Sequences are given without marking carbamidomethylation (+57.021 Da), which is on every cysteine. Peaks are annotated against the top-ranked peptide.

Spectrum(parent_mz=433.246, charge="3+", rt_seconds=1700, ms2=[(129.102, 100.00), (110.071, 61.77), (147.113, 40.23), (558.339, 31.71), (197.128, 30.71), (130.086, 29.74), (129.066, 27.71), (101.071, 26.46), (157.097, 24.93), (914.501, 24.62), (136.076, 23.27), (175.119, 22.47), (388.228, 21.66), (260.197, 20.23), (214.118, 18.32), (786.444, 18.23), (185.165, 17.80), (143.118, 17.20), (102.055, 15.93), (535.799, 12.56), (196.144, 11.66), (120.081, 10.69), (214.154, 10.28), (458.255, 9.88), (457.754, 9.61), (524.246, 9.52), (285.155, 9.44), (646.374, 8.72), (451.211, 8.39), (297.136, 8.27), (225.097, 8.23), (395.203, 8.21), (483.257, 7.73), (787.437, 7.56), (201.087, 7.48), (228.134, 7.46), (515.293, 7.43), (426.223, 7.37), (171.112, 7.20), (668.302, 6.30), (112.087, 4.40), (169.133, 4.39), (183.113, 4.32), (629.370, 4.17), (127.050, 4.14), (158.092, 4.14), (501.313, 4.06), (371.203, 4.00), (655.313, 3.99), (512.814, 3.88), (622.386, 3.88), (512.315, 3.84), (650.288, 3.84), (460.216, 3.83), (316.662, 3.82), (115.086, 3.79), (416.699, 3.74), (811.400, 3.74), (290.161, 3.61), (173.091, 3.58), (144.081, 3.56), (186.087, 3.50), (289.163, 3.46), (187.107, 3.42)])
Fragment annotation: 147.113 -> y_1 | 260.197 -> y_2 | 786.444 -> y_7 | 914.501 -> y_9 | 457.754 -> y_9 2+ | 535.799 -> y_11 2+ | 129.066 -> b_2 | 228.134 -> b_3 | 285.155 -> b_4 | 129.102 -> y_1-H2O | 130.086 -> y_1-NH3 | 101.071 -> a_2 | 214.118 -> GVG internal | 102.055 -> imm(E) | 112.087 -> imm(R-NH3) | 458.255 -> y_9 2+ isotope
Leading candidate: AGVGVGASGRPELK
Estimated confidence: 99%
Molecular formula: C55H96N18O18
Calculated mass: 1296.7150 Da
Bond coverage: 7 of 13
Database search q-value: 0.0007
Measured neutral mass: 1296.716 Da

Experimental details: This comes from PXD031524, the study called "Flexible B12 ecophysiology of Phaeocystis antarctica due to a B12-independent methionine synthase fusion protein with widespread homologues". The sample originates from Phaeocystis antarctica. Protease for the digest: trypsin. MS/MS acquired on Q Exactive.